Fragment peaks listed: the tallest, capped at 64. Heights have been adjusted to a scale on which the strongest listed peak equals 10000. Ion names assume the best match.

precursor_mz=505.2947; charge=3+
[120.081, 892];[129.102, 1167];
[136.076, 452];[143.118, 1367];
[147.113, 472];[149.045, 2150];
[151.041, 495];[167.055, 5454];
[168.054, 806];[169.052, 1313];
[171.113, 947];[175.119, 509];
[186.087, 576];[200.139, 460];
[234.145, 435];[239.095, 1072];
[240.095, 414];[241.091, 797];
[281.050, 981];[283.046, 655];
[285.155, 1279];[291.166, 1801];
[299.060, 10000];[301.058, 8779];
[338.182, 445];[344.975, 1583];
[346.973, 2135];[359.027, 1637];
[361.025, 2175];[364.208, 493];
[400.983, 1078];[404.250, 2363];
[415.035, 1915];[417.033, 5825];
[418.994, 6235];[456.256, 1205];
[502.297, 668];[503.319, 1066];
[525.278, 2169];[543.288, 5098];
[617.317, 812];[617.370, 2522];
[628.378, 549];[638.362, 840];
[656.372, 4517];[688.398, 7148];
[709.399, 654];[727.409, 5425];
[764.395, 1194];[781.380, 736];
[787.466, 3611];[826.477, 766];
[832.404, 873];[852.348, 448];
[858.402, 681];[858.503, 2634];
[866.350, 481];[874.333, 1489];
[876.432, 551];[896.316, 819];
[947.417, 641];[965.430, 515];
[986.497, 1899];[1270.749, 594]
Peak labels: 120.081 b3-H2O^2 | 129.102 y1-H2O | 147.113 y1 | 234.145 y2 | 285.155 internal-VAN | 291.166 y3 | 364.208 b9^2 | 404.250 y4 | 456.256 b6 | 503.319 y5 | 525.278 b7-H2O | 543.288 b7 | 628.378 a8 | 638.362 b8-H2O | 656.372 b8 | 688.398 y7 | 709.399 b9-H2O | 727.409 b9 | 787.466 y8 | 826.477 b10 | 858.503 y9
Assignment: KGAAGASIAVANVLGSK
How sure: 99%
Monoisotopic mass: 1512.8624 Da
Cleavages seen: 10 of 16
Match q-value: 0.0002
Organism: Nitrososphaera viennensis
Observed mass: 1512.862 Da
Order not shown by the fragments: K1-A6, A11-N12

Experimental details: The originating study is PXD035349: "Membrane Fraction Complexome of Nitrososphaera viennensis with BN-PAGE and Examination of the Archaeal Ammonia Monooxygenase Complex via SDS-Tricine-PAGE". Species sampled: Nitrososphaera viennensis EN76. Conditions of this sample: strain: EN76; material: membrane fraction; medium: freshwater medium with ammonium chloride and pyruvate; setting: continuous bioreactor culture; extract: n-dodecyl-beta-D-maltoside solubilised membrane proteins, gel bands. Proteins were cut into peptides with trypsin. The instrument used was Q Exactive HF. Note that fragments of known charge are reported as if singly charged.